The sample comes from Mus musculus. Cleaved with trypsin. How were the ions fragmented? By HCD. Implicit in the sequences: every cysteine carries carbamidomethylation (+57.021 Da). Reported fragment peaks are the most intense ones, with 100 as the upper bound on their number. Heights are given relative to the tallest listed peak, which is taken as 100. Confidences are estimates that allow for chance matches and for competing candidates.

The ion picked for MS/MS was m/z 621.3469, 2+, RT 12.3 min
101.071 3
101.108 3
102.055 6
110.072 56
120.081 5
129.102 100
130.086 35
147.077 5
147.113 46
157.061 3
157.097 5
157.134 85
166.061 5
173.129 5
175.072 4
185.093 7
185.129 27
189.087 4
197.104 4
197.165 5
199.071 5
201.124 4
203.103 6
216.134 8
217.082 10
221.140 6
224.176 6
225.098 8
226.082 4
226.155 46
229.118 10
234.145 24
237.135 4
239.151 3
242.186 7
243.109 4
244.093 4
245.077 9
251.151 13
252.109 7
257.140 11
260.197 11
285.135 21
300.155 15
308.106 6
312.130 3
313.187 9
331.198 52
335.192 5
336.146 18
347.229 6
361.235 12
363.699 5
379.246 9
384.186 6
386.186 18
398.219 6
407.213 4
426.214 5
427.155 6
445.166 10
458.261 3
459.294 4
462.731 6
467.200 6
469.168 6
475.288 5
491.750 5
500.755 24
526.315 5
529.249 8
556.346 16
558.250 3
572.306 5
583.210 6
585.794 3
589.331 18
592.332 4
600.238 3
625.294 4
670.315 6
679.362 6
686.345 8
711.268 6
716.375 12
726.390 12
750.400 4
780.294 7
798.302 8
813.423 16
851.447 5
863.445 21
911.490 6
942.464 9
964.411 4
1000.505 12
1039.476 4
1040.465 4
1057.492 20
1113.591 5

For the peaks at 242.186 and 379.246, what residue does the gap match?
A gap of 137.060 fits histidine (H), residue mass 137.059.

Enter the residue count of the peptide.
Its length is 10 residues.

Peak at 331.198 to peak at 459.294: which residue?
A difference of 128.096 is observed; it matches lysine (K), residue mass 128.095.

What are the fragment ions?
147.113 [y1 +K] | 234.145 [y2 +S] | 331.198 [y3 +P] | 459.294 [y4 +K] | 556.346 [y5 +P] | 716.375 [y6 +C] | 863.445 [y7 +F] | 1000.505 [y8 +H] | 500.755 [y8^2] | 1113.591 [y9 +L] | 242.186 [b2 +KL] | 379.246 [b3 +H] | 526.315 [b4 +F] | 686.345 [b5 +C] | 911.490 [b7 +PK] | 129.102 [y1-18] | 130.086 [y1-17] | 216.134 [y2-18] | 313.187 [y3-18] | 491.750 [y8-18^2] | 224.176 [b2-18] | 361.235 [b3-18] | 101.108 [a1] | 386.186 [int. CPK] | 398.219 [int. LHF] | 445.166 [int. HFC] | 558.250 [int. LHFC] | 110.072 [imm H] | 120.081 [imm F]

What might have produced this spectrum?
1. KLHFCPKPSK (0.99)
Probable second peptide in the scan: SSSETASSGLTSK, charge 2, m/z 621.30; its peaks: 175.072 [b2] | 335.192 [y3] | 592.332 [y6] | 679.362 [y7] | 750.400 [y8] | 851.447 [y9]